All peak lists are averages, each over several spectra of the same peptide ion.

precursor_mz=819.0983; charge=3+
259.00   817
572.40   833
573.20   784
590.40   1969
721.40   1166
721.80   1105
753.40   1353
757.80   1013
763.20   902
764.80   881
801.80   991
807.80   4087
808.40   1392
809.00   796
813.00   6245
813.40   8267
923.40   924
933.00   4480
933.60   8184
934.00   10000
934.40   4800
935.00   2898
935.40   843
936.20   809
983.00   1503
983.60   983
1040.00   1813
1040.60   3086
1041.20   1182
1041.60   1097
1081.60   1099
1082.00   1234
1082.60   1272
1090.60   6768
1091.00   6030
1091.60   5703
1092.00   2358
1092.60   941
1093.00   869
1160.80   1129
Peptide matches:
#1 FQTNVPNIYAIGDVVAGPMLAHK | probable
Modifications: none | Molecular formula: C112H175N29O31S | Explained intensity: 35%
Assignments: 259.00 is b2-NH3, 572.40 is b5-H2O, 590.40 is b5 or y17+++, 753.40 is y7, 757.80 is b14-H2O++, 813.40 is precursor-H2O+++, 923.40 is y9, 934.00 is y18++, 983.00 is y19++, 1040.00 is y20++, 1081.60 is y21-H2O++, 1090.60 is y21++

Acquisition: Source species: Danio rerio. Fragmentation was carried out by CID. Fragment m/z values are accurate only to about 0.5.